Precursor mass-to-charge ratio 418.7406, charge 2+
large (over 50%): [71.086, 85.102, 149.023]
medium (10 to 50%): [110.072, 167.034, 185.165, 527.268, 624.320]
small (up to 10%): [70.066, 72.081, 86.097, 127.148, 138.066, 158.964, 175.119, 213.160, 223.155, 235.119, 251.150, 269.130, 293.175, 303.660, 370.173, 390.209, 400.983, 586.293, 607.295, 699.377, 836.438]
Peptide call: VIPHNTR
Reliability: 0.99
Could also be: nothing close
Modified residues: none
Chemical formula: C36H61N13O10
Calculated mass: 835.4664 Da
Precursor error: +0.3 ppm
Backbone bonds with an ion: 4 of 6
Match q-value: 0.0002
Protein: ABC efflux transporter, ATP-binding protein (NVIE_006460, A0A060HHQ7)
Location: 226-232
Species: Nitrososphaera viennensis
Precursor neutral mass: 835.467 Da
Order taken from the database: V1-I2, N5-T6
Peak identities: immonium P (70.066), immonium V (72.081), immonium L/I (86.097), immonium H (110.072), y1 (175.119), a2 (185.165), b2 (213.160), y5-H2O^2 (303.660), y3 (390.209), y4 (527.268), y5-NH3 (607.295), y5 (624.320)

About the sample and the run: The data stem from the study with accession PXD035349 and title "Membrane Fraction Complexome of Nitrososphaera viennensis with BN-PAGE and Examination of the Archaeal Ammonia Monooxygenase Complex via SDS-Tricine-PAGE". This sample is of Nitrososphaera viennensis EN76 origin. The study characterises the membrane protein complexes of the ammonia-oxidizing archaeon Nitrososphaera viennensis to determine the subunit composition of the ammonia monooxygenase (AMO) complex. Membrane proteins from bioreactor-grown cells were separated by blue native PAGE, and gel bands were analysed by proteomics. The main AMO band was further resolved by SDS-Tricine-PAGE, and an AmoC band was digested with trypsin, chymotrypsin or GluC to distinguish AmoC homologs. Proteins were cut into peptides with trypsin. The peptides were measured on Q Exactive HF. Fragment peaks have been charge-reduced to 1+ wherever their charge could be determined.